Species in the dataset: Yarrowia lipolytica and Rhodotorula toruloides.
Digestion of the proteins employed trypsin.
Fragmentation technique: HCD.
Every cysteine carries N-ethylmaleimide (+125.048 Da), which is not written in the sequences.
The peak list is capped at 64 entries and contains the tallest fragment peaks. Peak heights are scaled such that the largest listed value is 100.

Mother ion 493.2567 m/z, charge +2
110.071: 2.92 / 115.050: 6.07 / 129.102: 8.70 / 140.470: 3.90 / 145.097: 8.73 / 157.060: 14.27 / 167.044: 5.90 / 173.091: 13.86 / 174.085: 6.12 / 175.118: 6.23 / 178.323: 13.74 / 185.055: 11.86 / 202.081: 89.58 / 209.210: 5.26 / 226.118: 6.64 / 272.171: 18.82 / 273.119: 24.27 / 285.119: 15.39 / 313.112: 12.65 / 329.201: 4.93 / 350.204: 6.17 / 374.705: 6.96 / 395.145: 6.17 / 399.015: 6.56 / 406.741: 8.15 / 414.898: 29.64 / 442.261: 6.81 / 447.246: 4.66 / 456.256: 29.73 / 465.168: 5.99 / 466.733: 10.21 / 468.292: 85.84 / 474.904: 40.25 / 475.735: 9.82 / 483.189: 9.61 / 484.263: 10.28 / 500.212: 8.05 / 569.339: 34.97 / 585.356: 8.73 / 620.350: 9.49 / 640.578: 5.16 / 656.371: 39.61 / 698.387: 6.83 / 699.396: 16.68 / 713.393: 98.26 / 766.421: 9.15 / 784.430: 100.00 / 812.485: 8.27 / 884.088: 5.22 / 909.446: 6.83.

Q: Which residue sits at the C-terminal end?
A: Arginine, symbol R.

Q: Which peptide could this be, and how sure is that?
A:
- SNAGSTPVPR (0.99)

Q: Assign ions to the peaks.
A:
y1: 175.118
y2: 272.171
y4: 468.292
y5: 569.339
y6: 656.371
y7: 713.393
y8: 784.430
b2: 202.081
b3: 273.119
y8-H2O: 766.421
b2-NH3: 185.055
b4-NH3: 313.112
b6-H2O: 500.212
a2: 174.085

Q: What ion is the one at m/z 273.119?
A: The signal at m/z 273.119 corresponds to b3, namely the first 3 residues (SNA), charge 1+.

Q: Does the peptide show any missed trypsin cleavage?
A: No missed sites.

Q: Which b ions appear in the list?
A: b2 and b3.